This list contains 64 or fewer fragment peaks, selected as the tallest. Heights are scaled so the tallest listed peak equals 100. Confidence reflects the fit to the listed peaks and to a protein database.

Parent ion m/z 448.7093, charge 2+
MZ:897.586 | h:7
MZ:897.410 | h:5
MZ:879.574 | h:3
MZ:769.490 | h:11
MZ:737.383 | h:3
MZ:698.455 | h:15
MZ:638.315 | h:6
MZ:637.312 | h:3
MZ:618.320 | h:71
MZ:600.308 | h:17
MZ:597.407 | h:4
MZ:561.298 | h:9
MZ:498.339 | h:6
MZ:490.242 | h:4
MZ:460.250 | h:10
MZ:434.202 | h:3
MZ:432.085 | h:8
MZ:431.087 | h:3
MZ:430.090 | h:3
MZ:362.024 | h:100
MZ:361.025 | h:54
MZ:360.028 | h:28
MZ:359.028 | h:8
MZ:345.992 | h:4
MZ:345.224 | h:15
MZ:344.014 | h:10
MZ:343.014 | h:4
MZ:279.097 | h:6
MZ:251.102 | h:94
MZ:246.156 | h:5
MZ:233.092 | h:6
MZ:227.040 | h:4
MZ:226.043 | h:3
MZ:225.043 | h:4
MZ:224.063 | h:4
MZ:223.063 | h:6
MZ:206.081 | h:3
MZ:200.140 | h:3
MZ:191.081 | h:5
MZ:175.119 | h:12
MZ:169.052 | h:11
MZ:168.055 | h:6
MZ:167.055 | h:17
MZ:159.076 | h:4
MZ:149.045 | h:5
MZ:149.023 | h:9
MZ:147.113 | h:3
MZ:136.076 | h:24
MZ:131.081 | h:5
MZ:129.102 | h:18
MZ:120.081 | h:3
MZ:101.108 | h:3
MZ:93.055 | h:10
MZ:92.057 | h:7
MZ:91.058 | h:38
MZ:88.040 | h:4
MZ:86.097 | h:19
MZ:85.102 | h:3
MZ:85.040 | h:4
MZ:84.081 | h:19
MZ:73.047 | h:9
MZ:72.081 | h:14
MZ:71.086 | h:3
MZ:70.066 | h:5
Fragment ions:
y1 +R: 175.119
y2 +A: 246.156
y3 +V: 345.224
y4 +D: 460.250
y5 +T: 561.298
y6 +G: 618.320
b2 +DY: 279.097
y6-H2O: 600.308
a1: 88.040
a2: 251.102
immonium V: 72.081
immonium Y: 136.076
Candidate sequences:
* DYGTDVAR	firm, 99%
Theoretical neutral mass: 895.4036 Da
Explained intensity: 35%
Backbone bonds with an ion: 6 of 7
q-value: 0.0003
Protein: Multifunctional fusion protein (rpoA, A0A060HJ87)
Species: Nitrososphaera viennensis

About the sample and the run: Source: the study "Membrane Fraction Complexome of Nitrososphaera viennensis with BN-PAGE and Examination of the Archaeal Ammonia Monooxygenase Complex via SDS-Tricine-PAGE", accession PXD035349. Species: Nitrososphaera viennensis EN76. The sample: strain: EN76; material: membrane fraction; medium: freshwater medium with ammonium chloride and pyruvate; setting: continuous bioreactor culture; extract: n-dodecyl-beta-D-maltoside solubilised membrane proteins, gel bands. Cleavage enzyme: trypsin. Tandem mass spectra were obtained on Q Exactive HF. Charge deconvolution was applied to those fragments whose charge was readable.